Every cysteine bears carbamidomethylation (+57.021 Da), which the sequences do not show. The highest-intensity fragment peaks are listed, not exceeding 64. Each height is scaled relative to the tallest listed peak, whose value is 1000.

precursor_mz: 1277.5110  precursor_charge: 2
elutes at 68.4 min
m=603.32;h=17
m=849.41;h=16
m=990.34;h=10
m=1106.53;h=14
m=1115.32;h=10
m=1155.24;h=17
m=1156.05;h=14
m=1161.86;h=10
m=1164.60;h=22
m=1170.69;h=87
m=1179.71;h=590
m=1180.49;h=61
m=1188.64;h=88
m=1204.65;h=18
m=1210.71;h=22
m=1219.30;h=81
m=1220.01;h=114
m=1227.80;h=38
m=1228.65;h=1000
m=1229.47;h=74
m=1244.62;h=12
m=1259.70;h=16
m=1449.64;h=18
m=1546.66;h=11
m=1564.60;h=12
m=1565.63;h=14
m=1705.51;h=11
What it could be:
- RES[Phospho]VVS[Phospho]GDDRAEEDMDDVLEK	highly likely, 90%
Chemical formula: C95H158N28O48P2S | Mass error: +3.7 ppm | Cleavages seen: 3 of 20 | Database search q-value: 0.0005 | From protein: Microtubule-associated protein 1B (Map1b, P14873) | Observed mass: 2553.007 Da | Order not fixed by the main ion series: R1-D8, D9-D14, M15-D16, D17-K21
Peaks accounted for: 603.32 is y5 | 849.41 is y7 | 990.34 is b8 | 1228.65 is p-H3PO4(2+) | 1546.66 is y13-H2O

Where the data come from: Sample: Mus musculus. Experimental condition: material: hippocampus; time: 9 months of age; extract: TiO2-enriched phosphopeptides. Protease for the digest: trypsin. Measured on LTQ Orbitrap Elite (CID). The fragment scans are low resolution (about ±0.5 m/z).